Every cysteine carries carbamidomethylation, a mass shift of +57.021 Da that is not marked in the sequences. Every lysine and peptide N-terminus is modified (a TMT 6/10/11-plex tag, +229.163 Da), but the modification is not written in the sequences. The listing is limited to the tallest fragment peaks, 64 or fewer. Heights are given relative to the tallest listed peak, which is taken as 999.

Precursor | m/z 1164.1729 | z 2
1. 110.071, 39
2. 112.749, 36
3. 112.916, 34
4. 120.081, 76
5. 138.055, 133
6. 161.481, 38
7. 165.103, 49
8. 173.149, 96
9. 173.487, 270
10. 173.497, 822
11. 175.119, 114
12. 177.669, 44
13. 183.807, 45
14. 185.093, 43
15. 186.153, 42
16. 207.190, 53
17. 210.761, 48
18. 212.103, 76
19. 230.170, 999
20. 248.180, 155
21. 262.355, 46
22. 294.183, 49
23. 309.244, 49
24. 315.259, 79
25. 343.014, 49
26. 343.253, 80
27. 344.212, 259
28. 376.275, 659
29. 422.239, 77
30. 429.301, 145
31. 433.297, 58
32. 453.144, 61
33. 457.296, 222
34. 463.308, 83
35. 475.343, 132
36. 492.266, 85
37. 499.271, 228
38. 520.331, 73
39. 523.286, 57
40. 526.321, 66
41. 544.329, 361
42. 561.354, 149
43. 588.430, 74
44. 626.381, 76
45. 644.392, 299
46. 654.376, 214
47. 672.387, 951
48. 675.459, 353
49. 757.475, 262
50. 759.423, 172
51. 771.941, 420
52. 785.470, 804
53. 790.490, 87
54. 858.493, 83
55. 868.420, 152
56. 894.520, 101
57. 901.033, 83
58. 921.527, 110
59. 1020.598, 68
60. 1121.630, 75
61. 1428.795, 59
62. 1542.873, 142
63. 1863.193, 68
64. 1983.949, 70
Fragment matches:
- y1, 376.275
- y2, 475.343
- y3, 588.430
- y4, 675.459
- y5, 790.490
- y6, 921.527
- y7, 1020.598
- y12, 1542.873
- y12^2+, 771.941
- b1, 344.212
- b2, 457.296
- b3, 544.329
- b4, 672.387
- b5, 785.470
- y11-NH3, 1428.795
- b3-H2O, 526.321
- b4-H2O, 654.376
- a2, 429.301
- a4, 644.392
- a5, 757.475
- PPV internal, 294.183
- PPVQ internal, 422.239
- PPVQT internal, 523.286
- tag ion, 230.170
Proposed sequence: NLSQLPPVQTVMDSLVK 0.99
Theoretical neutral mass: 2326.3336 Da
Error: -1.0 ppm
Share of listed intensity explained: 62%
Bond coverage: 12 of 16
Precursor neutral mass: 2326.331 Da
Order not shown by the fragments: P6-T10

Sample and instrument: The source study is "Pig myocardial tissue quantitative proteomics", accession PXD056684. Species of origin: Sus scrofa domesticus. Sample details: strain: Large White; material: myocardial tissue. enzyme=trypsin. Tandem mass spectra were obtained on Orbitrap Fusion by means of HCD fragmentation.